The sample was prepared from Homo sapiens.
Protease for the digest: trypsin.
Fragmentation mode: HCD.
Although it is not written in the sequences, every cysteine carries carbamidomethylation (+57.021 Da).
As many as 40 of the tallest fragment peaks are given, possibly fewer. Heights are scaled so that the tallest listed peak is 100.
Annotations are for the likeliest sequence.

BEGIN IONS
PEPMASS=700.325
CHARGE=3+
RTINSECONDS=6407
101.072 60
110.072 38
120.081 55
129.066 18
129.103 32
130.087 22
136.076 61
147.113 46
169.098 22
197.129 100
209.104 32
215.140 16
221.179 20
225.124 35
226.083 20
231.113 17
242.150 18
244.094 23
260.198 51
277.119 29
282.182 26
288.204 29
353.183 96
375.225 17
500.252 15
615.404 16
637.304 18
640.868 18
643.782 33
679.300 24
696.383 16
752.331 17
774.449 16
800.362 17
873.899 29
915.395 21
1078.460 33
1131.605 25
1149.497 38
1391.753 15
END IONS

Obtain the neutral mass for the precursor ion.
2097.953 Da, which is the difference m/z − 1.00728 multiplied by 3.

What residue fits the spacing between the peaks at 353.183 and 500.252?
Gap of 147.069 observed, consistent with residue mass 147.068 for phenylalanine (F).

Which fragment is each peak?
  197.129 a2
  353.183 b3
  136.076 immonium Y
  101.072 immonium Q
  120.081 immonium F
  260.198 y2
  147.113 y1
  1149.497 y9
  110.072 immonium H
  225.124 b2
  1078.460 y8
  643.782 y10^2+
  129.103 y1-H2O
  209.104 internal AH
  277.119 internal FE
  873.899 y14^2+
  679.300 y11^2+
  130.087 y1-NH3
  915.395 y7
  242.150 internal IQ
  637.304 y5
  375.225 y3
  752.331 y6
  800.362 y13^2+
  500.252 b4

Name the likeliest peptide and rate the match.
[Gln->pyro-Glu]-QIQFEIAHAYYDMMDLK (very strong)

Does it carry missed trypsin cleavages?
Zero missed sites.

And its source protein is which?
KIF-binding protein (KIFBP, Q96EK5), residues 472 to 488.

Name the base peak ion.
m/z 197.129 = a2; the first 2 residues (QI), charge 1+, minus CO.